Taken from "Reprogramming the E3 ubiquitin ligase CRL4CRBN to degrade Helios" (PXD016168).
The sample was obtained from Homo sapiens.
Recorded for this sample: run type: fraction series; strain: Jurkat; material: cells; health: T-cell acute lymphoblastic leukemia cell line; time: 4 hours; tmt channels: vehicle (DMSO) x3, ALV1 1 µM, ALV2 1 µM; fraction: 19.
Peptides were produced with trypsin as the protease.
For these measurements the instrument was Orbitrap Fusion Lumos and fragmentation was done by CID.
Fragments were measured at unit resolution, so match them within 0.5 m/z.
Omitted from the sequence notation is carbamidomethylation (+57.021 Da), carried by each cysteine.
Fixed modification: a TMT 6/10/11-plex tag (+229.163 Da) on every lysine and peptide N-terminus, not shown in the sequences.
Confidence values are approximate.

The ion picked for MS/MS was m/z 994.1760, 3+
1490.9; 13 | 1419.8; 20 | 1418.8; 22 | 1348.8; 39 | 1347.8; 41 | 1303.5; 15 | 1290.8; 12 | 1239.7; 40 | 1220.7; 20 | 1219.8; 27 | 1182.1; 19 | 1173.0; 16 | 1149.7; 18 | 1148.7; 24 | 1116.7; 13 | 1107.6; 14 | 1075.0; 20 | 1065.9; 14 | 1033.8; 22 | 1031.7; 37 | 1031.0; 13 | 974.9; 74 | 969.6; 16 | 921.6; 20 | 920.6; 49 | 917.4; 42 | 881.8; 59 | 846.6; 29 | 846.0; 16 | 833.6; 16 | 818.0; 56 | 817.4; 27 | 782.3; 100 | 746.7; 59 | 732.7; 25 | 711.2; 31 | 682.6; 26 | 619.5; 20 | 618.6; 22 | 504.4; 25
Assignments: 504.4 is y2, 619.5 is y3, 732.7 is y4, 833.6 is y5, 920.6 is y6, 1033.8 is y7, 1148.7 is y8, 1219.8 is y9, 1290.8 is y10, 1347.8 is y11, 1418.8 is y12, 969.6 is b6, 618.6 is b8^2, 682.6 is b9^2, 711.2 is b10^2, 746.7 is b11^2, 782.3 is b12^2, 817.4 is b13^2, 846.0 is b14^2, 881.8 is b15^2, 917.4 is b16^2, 974.9 is b17^2, 1031.0 is b18^2, 1075.0 is b19^2, 1303.5 is b23^2, 921.6 is y6 M+1, 1149.7 is y8 M+1, 1220.7 is y9 M+1, 1348.8 is y11 M+1, 1419.8 is y12 M+1
Top hit: TEYFAQHEQGAAAGAADISTLDQK
Probability correct: 99%
Chemical formula: C124[13C]8H204N32[15N]2O44
Explained intensity: 79%
Organism: Homo sapiens
Measured neutral mass: 2979.506 Da
Order not shown by the fragments: T1-Q6, H7-E8